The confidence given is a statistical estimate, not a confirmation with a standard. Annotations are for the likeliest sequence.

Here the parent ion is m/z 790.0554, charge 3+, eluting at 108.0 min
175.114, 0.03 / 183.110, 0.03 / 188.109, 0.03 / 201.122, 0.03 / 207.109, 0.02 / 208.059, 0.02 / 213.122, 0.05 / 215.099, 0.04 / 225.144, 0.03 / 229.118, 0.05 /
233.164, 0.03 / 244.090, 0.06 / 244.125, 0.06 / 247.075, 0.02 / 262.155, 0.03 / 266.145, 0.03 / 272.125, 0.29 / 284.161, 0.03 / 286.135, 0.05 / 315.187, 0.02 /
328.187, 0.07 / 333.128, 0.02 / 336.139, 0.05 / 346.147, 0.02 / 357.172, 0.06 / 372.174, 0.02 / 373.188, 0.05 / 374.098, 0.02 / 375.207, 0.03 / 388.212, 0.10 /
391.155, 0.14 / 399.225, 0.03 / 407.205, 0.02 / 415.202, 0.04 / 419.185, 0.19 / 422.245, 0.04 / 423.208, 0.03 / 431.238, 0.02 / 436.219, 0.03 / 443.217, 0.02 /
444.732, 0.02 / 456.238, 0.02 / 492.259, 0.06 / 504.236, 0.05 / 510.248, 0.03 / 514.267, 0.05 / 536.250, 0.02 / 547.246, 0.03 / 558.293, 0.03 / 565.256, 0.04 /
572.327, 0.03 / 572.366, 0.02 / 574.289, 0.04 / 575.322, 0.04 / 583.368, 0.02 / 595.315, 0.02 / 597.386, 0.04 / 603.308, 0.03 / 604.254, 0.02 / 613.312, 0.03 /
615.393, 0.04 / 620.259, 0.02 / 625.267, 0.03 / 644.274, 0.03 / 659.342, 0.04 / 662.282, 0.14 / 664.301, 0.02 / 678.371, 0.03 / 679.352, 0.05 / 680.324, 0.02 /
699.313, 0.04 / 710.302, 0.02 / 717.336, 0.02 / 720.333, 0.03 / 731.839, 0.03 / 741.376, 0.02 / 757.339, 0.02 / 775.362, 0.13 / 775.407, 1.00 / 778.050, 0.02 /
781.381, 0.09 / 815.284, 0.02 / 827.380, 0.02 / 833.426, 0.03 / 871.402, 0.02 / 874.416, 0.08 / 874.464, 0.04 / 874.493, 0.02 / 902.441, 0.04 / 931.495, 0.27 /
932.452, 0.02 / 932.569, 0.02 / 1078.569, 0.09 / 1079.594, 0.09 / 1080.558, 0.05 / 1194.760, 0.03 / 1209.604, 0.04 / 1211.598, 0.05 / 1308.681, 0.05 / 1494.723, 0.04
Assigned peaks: y2 +SR at 262.16, y4 +MV at 492.26, y6 +SV at 678.37, y7 +P at 775.41, y7++ at 388.21, y8 +V at 874.49, y9 +G at 931.50, y10 +F at 1078.57, y11 +M at 1209.60, y12 +V at 1308.68, b2 +[Carbamyl]-DL at 272.13, b3 +F at 419.19, b4 +Q at 547.25, b5 +D at 662.28, b6 +L at 775.36, b7 +V at 874.42, b13 at 1494.72, b5-H2O at 644.27, b6-H2O at 757.34, a2 at 244.13, int(DL-CO) at 201.12, int(DL) at 229.12, int(VPS) at 284.16, int(DLV) at 328.19, int(MFG) at 336.14, int(DLVA) at 399.23, int(PSVM) at 415.20, int(PSVMV) at 514.27
Plausible peptides:
  [Carbamyl]-DLFQDLVADVMFGVPSVMVSR 0.90
Modifications: carbamylation on the N-terminus
Formula: C105H166N26O32S2
Explained intensity: 56%
Bonds covered: 15 of 20
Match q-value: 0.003
Source protein: Carboxylesterase 1D (Ces1d, P16303)
Residues: 413-433
Organism: Rattus norvegicus
Observed mass: 2367.144 Da
Order taken from the database: D1-L2, A8-D9, S16-V17, M18-V19, S20-R21

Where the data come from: Material from Rattus norvegicus was analysed. Recorded for this sample: strain: Sprague-Dawley; material: liver tissue. The peptides result from digestion with trypsin. Run on impact II.